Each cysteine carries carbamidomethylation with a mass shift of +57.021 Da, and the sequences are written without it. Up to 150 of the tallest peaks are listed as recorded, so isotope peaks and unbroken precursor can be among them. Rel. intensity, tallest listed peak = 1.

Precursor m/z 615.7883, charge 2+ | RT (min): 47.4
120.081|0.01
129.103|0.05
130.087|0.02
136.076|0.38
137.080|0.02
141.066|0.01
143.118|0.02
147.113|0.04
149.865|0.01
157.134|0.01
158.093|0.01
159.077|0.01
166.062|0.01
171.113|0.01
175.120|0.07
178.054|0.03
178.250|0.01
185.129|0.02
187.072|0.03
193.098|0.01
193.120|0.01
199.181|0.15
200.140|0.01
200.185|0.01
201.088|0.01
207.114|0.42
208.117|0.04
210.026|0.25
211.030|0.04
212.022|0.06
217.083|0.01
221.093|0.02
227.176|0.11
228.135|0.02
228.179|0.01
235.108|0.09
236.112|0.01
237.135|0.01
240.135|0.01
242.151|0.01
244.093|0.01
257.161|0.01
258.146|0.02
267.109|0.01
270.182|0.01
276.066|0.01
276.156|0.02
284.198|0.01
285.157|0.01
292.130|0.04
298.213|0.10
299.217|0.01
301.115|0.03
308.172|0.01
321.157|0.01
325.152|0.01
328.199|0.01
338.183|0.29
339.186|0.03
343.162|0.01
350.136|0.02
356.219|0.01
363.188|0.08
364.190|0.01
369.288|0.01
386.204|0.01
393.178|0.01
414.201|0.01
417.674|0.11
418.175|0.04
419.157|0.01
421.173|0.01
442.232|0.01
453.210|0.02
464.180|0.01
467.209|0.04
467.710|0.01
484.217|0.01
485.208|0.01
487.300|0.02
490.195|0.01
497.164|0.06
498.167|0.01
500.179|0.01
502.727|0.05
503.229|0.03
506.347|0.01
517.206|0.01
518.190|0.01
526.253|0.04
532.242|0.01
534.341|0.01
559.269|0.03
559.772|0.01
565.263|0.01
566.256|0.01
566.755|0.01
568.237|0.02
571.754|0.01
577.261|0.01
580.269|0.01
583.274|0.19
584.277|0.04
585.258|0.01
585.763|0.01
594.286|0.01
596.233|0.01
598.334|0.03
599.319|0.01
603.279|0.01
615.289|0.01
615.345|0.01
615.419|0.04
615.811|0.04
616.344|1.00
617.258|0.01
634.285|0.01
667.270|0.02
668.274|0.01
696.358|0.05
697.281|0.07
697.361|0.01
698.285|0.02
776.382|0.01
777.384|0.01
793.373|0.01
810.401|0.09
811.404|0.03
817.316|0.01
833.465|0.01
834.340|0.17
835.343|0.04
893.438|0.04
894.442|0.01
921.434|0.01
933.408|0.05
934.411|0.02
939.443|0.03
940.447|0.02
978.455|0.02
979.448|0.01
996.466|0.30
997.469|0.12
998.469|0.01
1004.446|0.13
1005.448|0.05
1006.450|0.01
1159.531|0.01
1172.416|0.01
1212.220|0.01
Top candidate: AYGENIGYSEK
Confidence: 99%
Runners-up: -
PTMs: none; Formula: C54H79N13O20; Calculated mass: 1229.5564 Da; Error: +4.6 ppm; Intensity explained: 39%; Source protein: Sodium/potassium-transporting ATPase subunit beta-1 (ATP1B1, P05026); Species: Homo sapiens
Fragment assignments: y1-H2O 129.103, y1-NH3 130.087, Y immonium 136.076, Y immonium isotope 137.080, IG-CO internal 143.118, y1 147.113, GE-CO internal 159.077, IG internal 171.113, GE internal 187.072, YG-CO internal 193.098, NI-CO internal 200.140, a2 207.114, a2 isotope 208.117, SE internal 217.083, YG internal 221.093, NI internal 228.135, b2 235.108, b2 isotope 236.112, EN internal 244.093, y2-H2O 258.146, y2 276.156, NIG internal 285.157, b3 292.130, GEN internal 301.115, YGE internal 350.136, y3 363.188, y3 isotope 364.190, a4 393.178, GENI internal 414.201, b4 421.173, YGEN internal 464.180, b5-H2O 517.206, b5-NH3 518.190, y4 526.253, y5-H2O 565.263, y10-NH3²⁺ 571.754, y10²⁺ 580.269, y5 583.274, y5 isotope 584.277, y6 696.358, y6 isotope 697.361, y7-NH3 793.373, y7 810.401, y7 isotope 811.404, y8-H2O 921.434, y8 939.443, y8 isotope 940.447, y9-H2O 978.455, y9 996.466, y9 isotope 997.469, y9 2nd isotope 998.469, y10 1159.531

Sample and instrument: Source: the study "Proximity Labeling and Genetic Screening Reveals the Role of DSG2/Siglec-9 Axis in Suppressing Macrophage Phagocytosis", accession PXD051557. Biological source: Homo sapiens. Conditions of this sample: strain: A375 melanoma cell line; material: cells; extract: streptavidin enrichment of biotinylated proteins. Protease for the digest: trypsin. Instrument: Q Exactive; fragmentation: HCD.